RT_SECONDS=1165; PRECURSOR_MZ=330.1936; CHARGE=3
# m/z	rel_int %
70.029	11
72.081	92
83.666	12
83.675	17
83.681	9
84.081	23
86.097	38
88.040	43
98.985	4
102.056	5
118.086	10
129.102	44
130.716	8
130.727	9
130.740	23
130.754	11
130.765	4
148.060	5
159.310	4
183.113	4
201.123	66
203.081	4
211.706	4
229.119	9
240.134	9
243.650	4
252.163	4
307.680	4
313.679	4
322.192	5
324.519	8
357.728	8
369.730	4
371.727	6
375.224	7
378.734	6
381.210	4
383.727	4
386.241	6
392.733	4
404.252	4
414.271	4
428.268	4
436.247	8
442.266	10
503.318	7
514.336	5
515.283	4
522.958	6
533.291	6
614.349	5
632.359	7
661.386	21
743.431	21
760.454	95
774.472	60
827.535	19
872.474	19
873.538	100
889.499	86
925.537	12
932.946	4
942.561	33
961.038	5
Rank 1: DLKEKKEV
Certainty: likely
Could also be: VEEKKKEV (unlikely)
More than one peptide fits the precursor and some of the fragments.
Neutral mass: 987.559 Da
Explained peaks (first sequence):
y7+ 873.538
y6+ 760.454
immonium V 72.081
a2+ 201.123
a1+ 88.040
immonium L/I 86.097
immonium K-NH3 84.081
y6-NH3+ 743.431
y1+ 118.086
b2+ 229.119
parent-NH3+++ 324.519
b7++ 436.247
y3+ 375.224
y5+ 632.359
y4+ 503.318
internal KEK 386.241
b6++ 371.727
b5+ 614.349
internal KEKK 514.336
immonium E 102.056
internal EKKE 515.283
b5++ 307.680
y4-NH3++ 243.650
y4++ 252.163
y7-H2O++ 428.268

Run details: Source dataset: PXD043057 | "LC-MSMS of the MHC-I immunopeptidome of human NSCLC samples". Derived from Homo sapiens. The sample: material: lung tumor tissue; clinical group: non-small cell lung carcinoma; extract: MHC class I immunoprecipitation (W6/32), eluted peptides. Protease digestion: not performed. For these measurements the instrument was orbitrap.